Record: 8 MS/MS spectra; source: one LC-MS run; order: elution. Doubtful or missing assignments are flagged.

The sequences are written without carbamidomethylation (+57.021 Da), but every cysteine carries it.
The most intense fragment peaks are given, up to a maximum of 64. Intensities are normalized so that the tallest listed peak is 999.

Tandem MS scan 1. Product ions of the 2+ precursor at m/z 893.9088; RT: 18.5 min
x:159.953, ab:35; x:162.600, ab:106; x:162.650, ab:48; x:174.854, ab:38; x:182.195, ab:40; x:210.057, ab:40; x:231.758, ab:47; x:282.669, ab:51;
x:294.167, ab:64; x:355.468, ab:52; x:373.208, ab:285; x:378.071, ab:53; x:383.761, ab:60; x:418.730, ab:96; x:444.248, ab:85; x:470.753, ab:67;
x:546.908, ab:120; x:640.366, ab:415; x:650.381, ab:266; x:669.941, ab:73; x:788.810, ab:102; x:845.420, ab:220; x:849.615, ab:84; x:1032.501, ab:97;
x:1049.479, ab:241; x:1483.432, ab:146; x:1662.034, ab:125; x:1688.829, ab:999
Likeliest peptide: RHS[Phospho]DAGVQTDPVAPEK
Confidence: 0.65
Close rivals: RHSDAGVQT[Phospho]DPVAPEK - 0.20
Localization is not certain.
Peak annotations, taking the likeliest candidate:
x:159.953, ab:35, assignment:?; x:162.600, ab:106, assignment:?; x:162.650, ab:48, assignment:?; x:174.854, ab:38, assignment:?; x:182.195, ab:40, assignment:?; x:210.057, ab:40, assignment:?; x:231.758, ab:47, assignment:?; x:282.669, ab:51, assignment:?;
x:294.167, ab:64, assignment:b2; x:355.468, ab:52, assignment:?; x:373.208, ab:285, assignment:y3; x:378.071, ab:53, assignment:?; x:383.761, ab:60, assignment:?; x:418.730, ab:96, assignment:?; x:444.248, ab:85, assignment:y4; x:470.753, ab:67, assignment:?;
x:546.908, ab:120, assignment:?; x:640.366, ab:415, assignment:y6; x:650.381, ab:266, assignment:?; x:669.941, ab:73, assignment:?; x:788.810, ab:102, assignment:?; x:845.420, ab:220, assignment:?; x:849.615, ab:84, assignment:?; x:1032.501, ab:97, assignment:?;
x:1049.479, ab:241, assignment:b10-H3PO4; x:1483.432, ab:146, assignment:?; x:1662.034, ab:125, assignment:?; x:1688.829, ab:999, assignment:?

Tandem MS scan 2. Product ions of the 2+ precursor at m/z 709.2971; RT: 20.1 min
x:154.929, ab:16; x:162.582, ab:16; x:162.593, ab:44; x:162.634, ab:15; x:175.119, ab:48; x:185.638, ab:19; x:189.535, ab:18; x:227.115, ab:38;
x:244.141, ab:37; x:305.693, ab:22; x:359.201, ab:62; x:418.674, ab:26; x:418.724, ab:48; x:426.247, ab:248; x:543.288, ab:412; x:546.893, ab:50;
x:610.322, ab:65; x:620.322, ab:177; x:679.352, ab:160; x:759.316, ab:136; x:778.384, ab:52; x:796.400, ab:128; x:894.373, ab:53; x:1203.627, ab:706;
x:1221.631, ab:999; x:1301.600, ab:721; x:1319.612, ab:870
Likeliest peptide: SRIS[Phospho]PSS[Phospho]PSPSR
Confidence: 0.95
Theoretical neutral mass: 1416.5800 Da
Explained intensity: 20%
Peak annotations:
x:154.929, ab:16, assignment:?; x:162.582, ab:16, assignment:?; x:162.593, ab:44, assignment:?; x:162.634, ab:15, assignment:?; x:175.119, ab:48, assignment:y1; x:185.638, ab:19, assignment:?; x:189.535, ab:18, assignment:?; x:227.115, ab:38, assignment:b2-NH3;
x:244.141, ab:37, assignment:b2; x:305.693, ab:22, assignment:?; x:359.201, ab:62, assignment:y3; x:418.674, ab:26, assignment:?; x:418.724, ab:48, assignment:?; x:426.247, ab:248, assignment:b4-H3PO4; x:543.288, ab:412, assignment:y5; x:546.893, ab:50, assignment:?;
x:610.322, ab:65, assignment:?; x:620.322, ab:177, assignment:?; x:679.352, ab:160, assignment:?; x:759.316, ab:136, assignment:?; x:778.384, ab:52, assignment:?; x:796.400, ab:128, assignment:y8-H3PO4; x:894.373, ab:53, assignment:y8; x:1203.627, ab:706, assignment:?;
x:1221.631, ab:999, assignment:?; x:1301.600, ab:721, assignment:?; x:1319.612, ab:870, assignment:?

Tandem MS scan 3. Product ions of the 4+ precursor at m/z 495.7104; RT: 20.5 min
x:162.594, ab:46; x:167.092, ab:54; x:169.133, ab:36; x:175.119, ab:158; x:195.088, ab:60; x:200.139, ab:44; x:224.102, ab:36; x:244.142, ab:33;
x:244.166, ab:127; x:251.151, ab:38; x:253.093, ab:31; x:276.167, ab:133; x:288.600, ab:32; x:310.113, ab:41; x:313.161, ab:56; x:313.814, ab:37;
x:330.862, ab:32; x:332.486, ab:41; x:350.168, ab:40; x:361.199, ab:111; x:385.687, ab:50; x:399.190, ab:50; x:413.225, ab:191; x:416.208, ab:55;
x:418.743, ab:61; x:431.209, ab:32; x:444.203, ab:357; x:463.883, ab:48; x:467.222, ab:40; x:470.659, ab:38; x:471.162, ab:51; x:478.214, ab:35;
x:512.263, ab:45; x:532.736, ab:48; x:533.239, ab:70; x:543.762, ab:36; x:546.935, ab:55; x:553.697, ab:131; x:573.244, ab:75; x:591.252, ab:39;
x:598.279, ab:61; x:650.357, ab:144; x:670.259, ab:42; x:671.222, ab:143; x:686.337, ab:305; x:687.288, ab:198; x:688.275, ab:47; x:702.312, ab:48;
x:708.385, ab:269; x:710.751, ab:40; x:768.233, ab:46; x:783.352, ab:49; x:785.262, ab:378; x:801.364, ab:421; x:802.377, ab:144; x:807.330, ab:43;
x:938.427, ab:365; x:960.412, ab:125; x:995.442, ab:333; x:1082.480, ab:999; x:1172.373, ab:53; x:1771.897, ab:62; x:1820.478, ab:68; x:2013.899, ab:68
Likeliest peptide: SRS[Phospho]MENLSGHDCLHTR
Confidence: 0.85
Close rivals: S[Phospho]RSMENLSGHDCLHTR - 0.15
Localization is not certain.
Theoretical neutral mass: 1978.8139 Da
Explained intensity: 66%
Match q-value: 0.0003
Peak annotations, taking the likeliest candidate:
x:162.594, ab:46, assignment:?; x:167.092, ab:54, assignment:int GH-CO; x:169.133, ab:36, assignment:?; x:175.119, ab:158, assignment:y1; x:195.088, ab:60, assignment:int GH; x:200.139, ab:44, assignment:?; x:224.102, ab:36, assignment:?; x:244.142, ab:33, assignment:b2;
x:244.166, ab:127, assignment:?; x:251.151, ab:38, assignment:int LH; x:253.093, ab:31, assignment:int HD; x:276.167, ab:133, assignment:y2; x:288.600, ab:32, assignment:?; x:310.113, ab:41, assignment:int GHD; x:313.161, ab:56, assignment:b3-H3PO4; x:313.814, ab:37, assignment:?;
x:330.862, ab:32, assignment:?; x:332.486, ab:41, assignment:y8+++; x:350.168, ab:40, assignment:?; x:361.199, ab:111, assignment:?; x:385.687, ab:50, assignment:?; x:399.190, ab:50, assignment:y10+++; x:413.225, ab:191, assignment:y3; x:416.208, ab:55, assignment:?;
x:418.743, ab:61, assignment:?; x:431.209, ab:32, assignment:?; x:444.203, ab:357, assignment:b4-H3PO4; x:463.883, ab:48, assignment:?; x:467.222, ab:40, assignment:?; x:470.659, ab:38, assignment:?; x:471.162, ab:51, assignment:?; x:478.214, ab:35, assignment:?;
x:512.263, ab:45, assignment:?; x:532.736, ab:48, assignment:y9-H2O++; x:533.239, ab:70, assignment:y9-NH3++; x:543.762, ab:36, assignment:?; x:546.935, ab:55, assignment:?; x:553.697, ab:131, assignment:?; x:573.244, ab:75, assignment:b5-H3PO4; x:591.252, ab:39, assignment:?;
x:598.279, ab:61, assignment:y10++; x:650.357, ab:144, assignment:?; x:670.259, ab:42, assignment:?; x:671.222, ab:143, assignment:b5; x:686.337, ab:305, assignment:y5; x:687.288, ab:198, assignment:b6-H3PO4; x:688.275, ab:47, assignment:?; x:702.312, ab:48, assignment:?;
x:708.385, ab:269, assignment:?; x:710.751, ab:40, assignment:?; x:768.233, ab:46, assignment:b6-NH3; x:783.352, ab:49, assignment:y6-H2O; x:785.262, ab:378, assignment:b6; x:801.364, ab:421, assignment:y6; x:802.377, ab:144, assignment:?; x:807.330, ab:43, assignment:?;
x:938.427, ab:365, assignment:y7; x:960.412, ab:125, assignment:?; x:995.442, ab:333, assignment:y8; x:1082.480, ab:999, assignment:y9; x:1172.373, ab:53, assignment:?; x:1771.897, ab:62, assignment:?; x:1820.478, ab:68, assignment:?; x:2013.899, ab:68, assignment:?

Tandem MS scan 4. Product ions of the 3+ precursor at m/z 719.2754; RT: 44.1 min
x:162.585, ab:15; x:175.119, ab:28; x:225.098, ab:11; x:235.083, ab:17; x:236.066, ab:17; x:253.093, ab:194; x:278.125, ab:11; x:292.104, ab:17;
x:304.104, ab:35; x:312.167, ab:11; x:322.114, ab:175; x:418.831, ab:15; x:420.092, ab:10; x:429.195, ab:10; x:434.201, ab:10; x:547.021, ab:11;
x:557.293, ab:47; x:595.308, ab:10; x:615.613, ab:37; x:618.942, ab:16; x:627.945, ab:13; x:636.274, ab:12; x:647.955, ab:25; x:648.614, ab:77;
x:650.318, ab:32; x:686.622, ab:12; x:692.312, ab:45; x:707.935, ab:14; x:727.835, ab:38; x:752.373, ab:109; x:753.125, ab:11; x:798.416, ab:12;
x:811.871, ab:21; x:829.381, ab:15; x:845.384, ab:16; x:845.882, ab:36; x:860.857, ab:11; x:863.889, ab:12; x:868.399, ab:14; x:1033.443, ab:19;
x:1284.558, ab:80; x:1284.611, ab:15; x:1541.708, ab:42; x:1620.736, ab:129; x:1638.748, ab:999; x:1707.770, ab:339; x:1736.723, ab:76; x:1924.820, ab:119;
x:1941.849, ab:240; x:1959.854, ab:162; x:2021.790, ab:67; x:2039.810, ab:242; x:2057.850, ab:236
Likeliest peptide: DHS[Phospho]PSAVAYNS[Phospho]DEERYR
Confidence: 0.99
Theoretical neutral mass: 2154.8045 Da
Explained intensity: 47%
Peak annotations:
x:162.585, ab:15, assignment:?; x:175.119, ab:28, assignment:y1; x:225.098, ab:11, assignment:a2; x:235.083, ab:17, assignment:b2-H2O; x:236.066, ab:17, assignment:?; x:253.093, ab:194, assignment:b2; x:278.125, ab:11, assignment:?; x:292.104, ab:17, assignment:?;
x:304.104, ab:35, assignment:?; x:312.167, ab:11, assignment:y4++; x:322.114, ab:175, assignment:b3-H3PO4; x:418.831, ab:15, assignment:?; x:420.092, ab:10, assignment:b3; x:429.195, ab:10, assignment:?; x:434.201, ab:10, assignment:y6++; x:547.021, ab:11, assignment:?;
x:557.293, ab:47, assignment:?; x:595.308, ab:10, assignment:?; x:615.613, ab:37, assignment:?; x:618.942, ab:16, assignment:?; x:627.945, ab:13, assignment:?; x:636.274, ab:12, assignment:?; x:647.955, ab:25, assignment:?; x:648.614, ab:77, assignment:?;
x:650.318, ab:32, assignment:?; x:686.622, ab:12, assignment:prec-H3PO4+++; x:692.312, ab:45, assignment:y11-H3PO4++; x:707.935, ab:14, assignment:?; x:727.835, ab:38, assignment:y12-H3PO4++; x:752.373, ab:109, assignment:y5; x:753.125, ab:11, assignment:?; x:798.416, ab:12, assignment:?;
x:811.871, ab:21, assignment:?; x:829.381, ab:15, assignment:?; x:845.384, ab:16, assignment:?; x:845.882, ab:36, assignment:?; x:860.857, ab:11, assignment:?; x:863.889, ab:12, assignment:?; x:868.399, ab:14, assignment:?; x:1033.443, ab:19, assignment:?;
x:1284.558, ab:80, assignment:y10-H3PO4; x:1284.611, ab:15, assignment:?; x:1541.708, ab:42, assignment:y13-H3PO4; x:1620.736, ab:129, assignment:?; x:1638.748, ab:999, assignment:y14-H3PO4; x:1707.770, ab:339, assignment:?; x:1736.723, ab:76, assignment:y14; x:1924.820, ab:119, assignment:?;
x:1941.849, ab:240, assignment:?; x:1959.854, ab:162, assignment:?; x:2021.790, ab:67, assignment:?; x:2039.810, ab:242, assignment:?; x:2057.850, ab:236, assignment:?

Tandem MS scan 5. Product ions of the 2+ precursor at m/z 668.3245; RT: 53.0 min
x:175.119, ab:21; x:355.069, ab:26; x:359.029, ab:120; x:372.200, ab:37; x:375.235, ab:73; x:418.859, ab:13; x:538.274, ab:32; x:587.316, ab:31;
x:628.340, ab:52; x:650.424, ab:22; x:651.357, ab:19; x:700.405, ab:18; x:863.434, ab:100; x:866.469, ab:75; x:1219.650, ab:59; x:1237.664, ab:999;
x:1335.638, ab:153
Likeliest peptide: SQRPS[Phospho]LPDLSR
Confidence: 0.99
Theoretical neutral mass: 1334.6344 Da
Explained intensity: 30%
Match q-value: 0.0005
Peak annotations:
x:175.119, ab:21, assignment:y1; x:355.069, ab:26, assignment:?; x:359.029, ab:120, assignment:?; x:372.200, ab:37, assignment:b3; x:375.235, ab:73, assignment:y3; x:418.859, ab:13, assignment:?; x:538.274, ab:32, assignment:b5-H3PO4; x:587.316, ab:31, assignment:y5;
x:628.340, ab:52, assignment:?; x:650.424, ab:22, assignment:?; x:651.357, ab:19, assignment:b6-H3PO4; x:700.405, ab:18, assignment:y6; x:863.434, ab:100, assignment:b8-H3PO4; x:866.469, ab:75, assignment:y8-H3PO4; x:1219.650, ab:59, assignment:?; x:1237.664, ab:999, assignment:?;
x:1335.638, ab:153, assignment:prec

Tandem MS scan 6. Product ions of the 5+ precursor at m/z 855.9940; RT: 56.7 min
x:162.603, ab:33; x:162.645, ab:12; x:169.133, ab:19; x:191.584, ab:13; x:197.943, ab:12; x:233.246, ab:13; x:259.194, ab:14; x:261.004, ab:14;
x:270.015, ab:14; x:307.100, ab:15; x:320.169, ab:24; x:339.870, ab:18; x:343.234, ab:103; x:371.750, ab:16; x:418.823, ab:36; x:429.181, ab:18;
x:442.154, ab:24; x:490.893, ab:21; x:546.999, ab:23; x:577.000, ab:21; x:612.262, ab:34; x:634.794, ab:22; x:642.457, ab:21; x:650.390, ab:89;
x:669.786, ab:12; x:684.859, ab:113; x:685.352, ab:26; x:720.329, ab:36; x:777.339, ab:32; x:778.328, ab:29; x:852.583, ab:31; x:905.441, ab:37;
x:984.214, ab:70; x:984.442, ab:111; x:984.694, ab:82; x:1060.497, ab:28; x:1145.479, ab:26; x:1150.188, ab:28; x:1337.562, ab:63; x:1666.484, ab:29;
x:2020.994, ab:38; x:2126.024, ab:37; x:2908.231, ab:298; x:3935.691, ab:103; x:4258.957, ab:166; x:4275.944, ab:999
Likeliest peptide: YRPSSEHHNDNFSLSTIAEGSHPNDDPNSQNKLEDPVK
Confidence: 0.60
Peak annotations:
x:162.603, ab:33, assignment:?; x:162.645, ab:12, assignment:?; x:169.133, ab:19, assignment:?; x:191.584, ab:13, assignment:?; x:197.943, ab:12, assignment:?; x:233.246, ab:13, assignment:?; x:259.194, ab:14, assignment:?; x:261.004, ab:14, assignment:?;
x:270.015, ab:14, assignment:?; x:307.100, ab:15, assignment:?; x:320.169, ab:24, assignment:b2; x:339.870, ab:18, assignment:?; x:343.234, ab:103, assignment:y3; x:371.750, ab:16, assignment:?; x:418.823, ab:36, assignment:?; x:429.181, ab:18, assignment:?;
x:442.154, ab:24, assignment:int PNDD; x:490.893, ab:21, assignment:?; x:546.999, ab:23, assignment:?; x:577.000, ab:21, assignment:?; x:612.262, ab:34, assignment:b10++; x:634.794, ab:22, assignment:?; x:642.457, ab:21, assignment:?; x:650.390, ab:89, assignment:?;
x:669.786, ab:12, assignment:?; x:684.859, ab:113, assignment:y12++; x:685.352, ab:26, assignment:?; x:720.329, ab:36, assignment:b6; x:777.339, ab:32, assignment:b21+++; x:778.328, ab:29, assignment:?; x:852.583, ab:31, assignment:prec-NH3^5; x:905.441, ab:37, assignment:y16++;
x:984.214, ab:70, assignment:?; x:984.442, ab:111, assignment:b17-H2O++; x:984.694, ab:82, assignment:?; x:1060.497, ab:28, assignment:?; x:1145.479, ab:26, assignment:?; x:1150.188, ab:28, assignment:b31+++; x:1337.562, ab:63, assignment:b11; x:1666.484, ab:29, assignment:?;
x:2020.994, ab:38, assignment:?; x:2126.024, ab:37, assignment:?; x:2908.231, ab:298, assignment:b26; x:3935.691, ab:103, assignment:?; x:4258.957, ab:166, assignment:?; x:4275.944, ab:999, assignment:prec

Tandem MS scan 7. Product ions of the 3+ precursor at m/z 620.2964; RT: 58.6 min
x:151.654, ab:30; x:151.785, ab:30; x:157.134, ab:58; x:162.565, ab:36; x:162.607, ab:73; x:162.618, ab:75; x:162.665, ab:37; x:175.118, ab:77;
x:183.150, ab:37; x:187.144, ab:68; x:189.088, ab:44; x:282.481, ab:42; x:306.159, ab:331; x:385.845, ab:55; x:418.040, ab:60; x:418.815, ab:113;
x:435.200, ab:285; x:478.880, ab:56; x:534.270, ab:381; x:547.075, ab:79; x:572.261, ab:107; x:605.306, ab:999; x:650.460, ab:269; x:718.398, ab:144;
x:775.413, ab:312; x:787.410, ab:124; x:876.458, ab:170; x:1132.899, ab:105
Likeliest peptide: STIQRS[Phospho]TETGLAVEMR
Confidence: 0.60
Close rivals: STIQRST[Phospho]ETGLAVEMR - 0.25; S[Phospho]TIQRSTETGLAVEMR - 0.05
Localization is not certain.
Peak annotations, taking the likeliest candidate:
x:151.654, ab:30, assignment:?; x:151.785, ab:30, assignment:?; x:157.134, ab:58, assignment:?; x:162.565, ab:36, assignment:?; x:162.607, ab:73, assignment:?; x:162.618, ab:75, assignment:?; x:162.665, ab:37, assignment:?; x:175.118, ab:77, assignment:y1;
x:183.150, ab:37, assignment:?; x:187.144, ab:68, assignment:?; x:189.088, ab:44, assignment:b2; x:282.481, ab:42, assignment:?; x:306.159, ab:331, assignment:y2; x:385.845, ab:55, assignment:?; x:418.040, ab:60, assignment:?; x:418.815, ab:113, assignment:?;
x:435.200, ab:285, assignment:y3; x:478.880, ab:56, assignment:?; x:534.270, ab:381, assignment:y4; x:547.075, ab:79, assignment:?; x:572.261, ab:107, assignment:?; x:605.306, ab:999, assignment:y5; x:650.460, ab:269, assignment:?; x:718.398, ab:144, assignment:y6;
x:775.413, ab:312, assignment:y7; x:787.410, ab:124, assignment:?; x:876.458, ab:170, assignment:y8; x:1132.899, ab:105, assignment:?

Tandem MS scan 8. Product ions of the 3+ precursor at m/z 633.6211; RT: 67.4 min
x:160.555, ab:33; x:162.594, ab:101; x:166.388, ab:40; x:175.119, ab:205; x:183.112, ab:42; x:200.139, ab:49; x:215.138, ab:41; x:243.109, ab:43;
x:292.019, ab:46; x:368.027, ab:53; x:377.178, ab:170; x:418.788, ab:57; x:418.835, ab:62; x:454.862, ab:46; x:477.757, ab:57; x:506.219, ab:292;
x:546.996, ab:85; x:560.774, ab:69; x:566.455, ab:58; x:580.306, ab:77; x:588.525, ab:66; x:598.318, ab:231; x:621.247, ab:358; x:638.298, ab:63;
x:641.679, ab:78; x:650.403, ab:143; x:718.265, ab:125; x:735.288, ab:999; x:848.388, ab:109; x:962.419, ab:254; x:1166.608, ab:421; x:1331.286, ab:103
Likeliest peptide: S[Phospho]TGKEILQNLNDESDR
Confidence: 0.70
Close rivals: ST[Phospho]GKEILQNLNDESDR - 0.25
Localization is not certain.
Peak annotations, taking the likeliest candidate:
x:160.555, ab:33, assignment:?; x:162.594, ab:101, assignment:?; x:166.388, ab:40, assignment:?; x:175.119, ab:205, assignment:y1; x:183.112, ab:42, assignment:?; x:200.139, ab:49, assignment:?; x:215.138, ab:41, assignment:?; x:243.109, ab:43, assignment:int QN;
x:292.019, ab:46, assignment:?; x:368.027, ab:53, assignment:?; x:377.178, ab:170, assignment:y3; x:418.788, ab:57, assignment:?; x:418.835, ab:62, assignment:?; x:454.862, ab:46, assignment:?; x:477.757, ab:57, assignment:?; x:506.219, ab:292, assignment:y4;
x:546.996, ab:85, assignment:?; x:560.774, ab:69, assignment:?; x:566.455, ab:58, assignment:?; x:580.306, ab:77, assignment:?; x:588.525, ab:66, assignment:?; x:598.318, ab:231, assignment:b6-H3PO4; x:621.247, ab:358, assignment:y5; x:638.298, ab:63, assignment:?;
x:641.679, ab:78, assignment:?; x:650.403, ab:143, assignment:?; x:718.265, ab:125, assignment:y6-NH3; x:735.288, ab:999, assignment:y6; x:848.388, ab:109, assignment:?; x:962.419, ab:254, assignment:y8; x:1166.608, ab:421, assignment:?; x:1331.286, ab:103, assignment:?

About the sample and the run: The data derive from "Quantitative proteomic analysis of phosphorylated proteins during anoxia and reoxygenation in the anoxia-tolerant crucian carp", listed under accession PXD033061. The sample derives from Carassius carassius. Sample details: material: brain; extract: phosphopeptides (TiO2 enrichment). Proteolytic enzyme: trypsin. Instrument | Q Exactive.